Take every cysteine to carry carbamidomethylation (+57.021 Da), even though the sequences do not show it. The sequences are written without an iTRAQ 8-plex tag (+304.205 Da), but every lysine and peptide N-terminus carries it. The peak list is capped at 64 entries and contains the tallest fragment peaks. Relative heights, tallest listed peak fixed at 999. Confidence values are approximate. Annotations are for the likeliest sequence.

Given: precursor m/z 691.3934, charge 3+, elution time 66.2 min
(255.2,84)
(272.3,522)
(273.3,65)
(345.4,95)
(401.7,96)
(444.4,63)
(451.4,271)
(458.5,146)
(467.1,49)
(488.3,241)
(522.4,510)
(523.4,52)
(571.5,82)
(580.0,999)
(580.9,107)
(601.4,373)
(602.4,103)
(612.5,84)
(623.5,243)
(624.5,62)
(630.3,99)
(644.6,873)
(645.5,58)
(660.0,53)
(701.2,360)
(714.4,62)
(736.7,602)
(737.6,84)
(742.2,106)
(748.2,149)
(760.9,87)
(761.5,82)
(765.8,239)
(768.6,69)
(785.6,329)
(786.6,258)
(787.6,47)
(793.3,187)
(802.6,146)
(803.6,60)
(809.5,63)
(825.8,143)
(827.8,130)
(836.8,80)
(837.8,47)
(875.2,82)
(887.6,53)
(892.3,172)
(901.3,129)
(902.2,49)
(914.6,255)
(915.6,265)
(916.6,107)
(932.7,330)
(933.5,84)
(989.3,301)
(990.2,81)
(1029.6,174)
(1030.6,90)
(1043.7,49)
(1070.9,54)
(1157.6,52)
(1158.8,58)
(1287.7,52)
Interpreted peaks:
272.3: y2 +PR
488.3: y4 +SE
601.4: y5 +L
785.6: y7 +LA
914.6: y8 +E
1029.6: y9 +D
1157.6: y10 +Q
345.4: b3^2 +RVE
802.6: b4 +L
915.6: b5 +L
1043.7: b6 +Q
522.4: b6^2
1158.8: b7 +D
580.0: b7^2
1287.7: b8 +E
644.6: b8^2
701.2: b9^2 +L
736.7: b10^2 +A
793.3: b11^2 +L
836.8: b12^2 +S
901.3: b13^2 +E
255.2: y2-NH3
768.6: y7-NH3
748.2: y13-H2O^2
827.8: b12-H2O^2
602.4: y5 M+1
803.6: b4 M+1
916.6: b5 M+1
1030.6: y9 M+1
Likeliest peptide: RVELLQDELALSEPR - high
Modified residues: only the fixed ones
Error: +0.2 ppm
Matched intensity: 64%
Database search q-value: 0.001
Neutral mass: 2071.158 Da
Order not fixed by the main ion series: R1-E3, P14-R15

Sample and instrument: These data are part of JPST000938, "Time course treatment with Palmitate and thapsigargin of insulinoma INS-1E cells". Sampled organism(s): Rattus rattus. Sample details: material: INS-1E insulinoma cells; strain: INS-1E. Proteolysis was carried out with trypsin. The mass spectrometer used was LTQ Orbitrap Velos, with CID as the fragmentation method. Low-resolution MS/MS; allow 0.5 m/z on fragment masses.